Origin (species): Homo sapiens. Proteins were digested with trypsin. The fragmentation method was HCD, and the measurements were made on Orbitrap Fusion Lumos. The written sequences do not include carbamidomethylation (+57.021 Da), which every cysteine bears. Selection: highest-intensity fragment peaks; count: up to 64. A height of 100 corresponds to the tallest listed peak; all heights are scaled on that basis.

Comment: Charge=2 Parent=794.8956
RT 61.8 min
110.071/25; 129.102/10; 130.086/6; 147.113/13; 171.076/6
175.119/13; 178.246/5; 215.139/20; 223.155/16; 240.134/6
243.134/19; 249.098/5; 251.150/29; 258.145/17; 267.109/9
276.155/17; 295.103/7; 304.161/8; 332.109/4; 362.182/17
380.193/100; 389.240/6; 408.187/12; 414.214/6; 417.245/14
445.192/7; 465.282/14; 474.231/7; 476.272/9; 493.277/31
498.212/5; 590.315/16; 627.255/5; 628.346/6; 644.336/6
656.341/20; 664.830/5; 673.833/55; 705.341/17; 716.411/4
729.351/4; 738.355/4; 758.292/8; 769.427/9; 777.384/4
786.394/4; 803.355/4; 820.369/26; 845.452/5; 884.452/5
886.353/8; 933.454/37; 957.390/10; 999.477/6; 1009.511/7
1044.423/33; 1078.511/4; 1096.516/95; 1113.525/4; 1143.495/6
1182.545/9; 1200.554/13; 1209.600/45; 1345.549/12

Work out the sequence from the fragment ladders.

In neutral form, the 2+ precursor at m/z 794.8956 has a mass of 1587.777 Da.

Starting from water plus a proton (19.018), the y series reads from the C-terminus:
y1 147.113: +128.095 = K
y2 276.155: +129.042 = E
y3 389.240: +113.085 = L/I
y4 476.272: +87.032 = S
y5 590.315: +114.043 = N
y6 705.341: +115.026 = tentatively D
y7 820.369: +115.028 = tentatively D
y8 933.454: +113.085 = L/I
y9 1096.516: +163.062 = Y
y10 1209.600: +113.084 = L/I
From the end of the y ladder to the whole peptide (MH+): 379.18 = a stretch of undetermined residues

The b-ion series, read from the N-terminus, with a start of 1.007 (one proton):
b2 243.134: +242.127 = a mass that would fit E + L/I, or K + N
b3 380.193: +137.059 = H
b4 493.277: +113.084 = L/I
b5 656.341: +163.064 = Y
b6 769.427: +113.086 = L/I
b7 884.452: +115.025 = tentatively D
b8 999.477: +115.025 = tentatively D
b9 1113.525: +114.048 = N
b10 1200.554: +87.029 = S
From the end of the b ladder to the whole peptide (MH+, less water): 370.22 = a stretch of undetermined residues

These singly charged ions give only part of the sequence: [242.127]HLYL[115.025][115.025]NSLEK. Leu and Ile weigh the same, so both are written L.

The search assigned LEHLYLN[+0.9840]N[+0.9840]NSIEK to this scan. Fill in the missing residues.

LE accounts for the 242.127 gap (calc. 242.127).
N[+0.9840] accounts for the 115.025 gap (calc. 115.027).
N[+0.9840] accounts for the 115.025 gap (calc. 115.027).
Total: 1587.778 Da calculated, 1587.777 Da from the precursor.

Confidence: 0.99
Peaks accounted for: 380.193 -> b(3) | 1096.516 -> y(9) | 673.833 -> y(11)++ | 1209.600 -> y(10) | 933.454 -> y(8) | 493.277 -> b(4) | 251.150 -> internal HL | 820.369 -> y(7) | 110.071 -> imm H | 215.139 -> a(2) | 656.341 -> b(5) | 243.134 -> b(2) | 276.155 -> y(2) | 362.182 -> b(3)-H2O | 705.341 -> y(6) | 258.145 -> y(2)-H2O | 223.155 -> internal HL-CO | 590.315 -> y(5) | 465.282 -> a(4) | 1200.554 -> b(10) | 147.113 -> y(1) | 129.102 -> y(1)-H2O | 769.427 -> b(6) | 476.272 -> y(4) | 1182.545 -> b(10)-H2O | 267.109 -> internal EH | 389.240 -> y(3) | 414.214 -> internal HLY | 130.086 -> y(1)-NH3 | 628.346 -> a(5) | 999.477 -> b(8) | 884.452 -> b(7) | 664.830 -> y(11)-H2O++ | 249.098 -> internal EH-H2O | 738.355 -> y(12)++ | 1113.525 -> b(9) | 729.351 -> y(12)-H2O++ | 1078.511 -> y(9)-H2O